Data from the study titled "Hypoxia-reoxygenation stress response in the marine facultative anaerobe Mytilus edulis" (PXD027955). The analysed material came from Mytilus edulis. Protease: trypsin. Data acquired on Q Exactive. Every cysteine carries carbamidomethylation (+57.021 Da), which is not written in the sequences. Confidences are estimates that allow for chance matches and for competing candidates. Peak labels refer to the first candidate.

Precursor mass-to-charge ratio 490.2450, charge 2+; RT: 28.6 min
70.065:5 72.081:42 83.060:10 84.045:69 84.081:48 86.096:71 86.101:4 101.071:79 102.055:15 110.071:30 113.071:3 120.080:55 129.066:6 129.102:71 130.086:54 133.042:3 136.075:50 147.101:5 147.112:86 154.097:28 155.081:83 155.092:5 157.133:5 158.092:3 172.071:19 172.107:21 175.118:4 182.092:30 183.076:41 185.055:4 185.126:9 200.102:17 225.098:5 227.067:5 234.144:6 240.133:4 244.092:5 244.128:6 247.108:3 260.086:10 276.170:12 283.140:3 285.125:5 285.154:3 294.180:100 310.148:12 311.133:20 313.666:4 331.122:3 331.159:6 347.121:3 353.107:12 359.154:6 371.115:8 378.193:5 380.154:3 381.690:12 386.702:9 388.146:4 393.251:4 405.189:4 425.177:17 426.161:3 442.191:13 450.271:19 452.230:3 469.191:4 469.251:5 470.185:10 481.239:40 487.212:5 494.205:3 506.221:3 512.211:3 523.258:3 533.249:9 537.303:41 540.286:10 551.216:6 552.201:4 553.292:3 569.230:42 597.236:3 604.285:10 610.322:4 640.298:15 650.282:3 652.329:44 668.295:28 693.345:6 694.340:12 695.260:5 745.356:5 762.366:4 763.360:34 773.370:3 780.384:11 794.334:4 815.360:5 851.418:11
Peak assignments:
imm(V) 72.08
imm(Q-NH3) 84.05
imm(K-NH3) 84.08
a1 101.07
imm(F) 120.08
y1-H2O 129.10
y1-NH3 130.09
y1 147.11
a2 172.11
b2-H2O 182.09
b2-NH3 183.08
b2 200.10
int. QD 244.09
int. SGV 244.13
int. DSG 260.09
y2-H2O 276.17
y2 294.18
b3-H2O 310.15
b3-NH3 311.13
int. QDS 331.12
int. DSGV 359.15
y7-H2O^2 381.69
int. QDSG 388.15
y3 393.25
b4-H2O 425.18
b4-NH3 426.16
y4 450.27
parent-H2O^2 481.24
b5-H2O 512.21
y5 537.30
b6-H2O 569.23
y6 652.33
b7-H2O 668.30
y7-H2O 762.37
y7-NH3 763.36
y7 780.38
b8-H2O 815.36
y8 851.42
Candidates, best first:
1) QAQDSGVFK [very high, 99%]
Modified residues: none; Chemical formula: C42H66N12O15; Calculated monoisotopic mass: 978.4771 Da; Matched intensity: 65%; Backbone bonds with an ion: 8 of 8; Measured neutral mass: 978.475 Da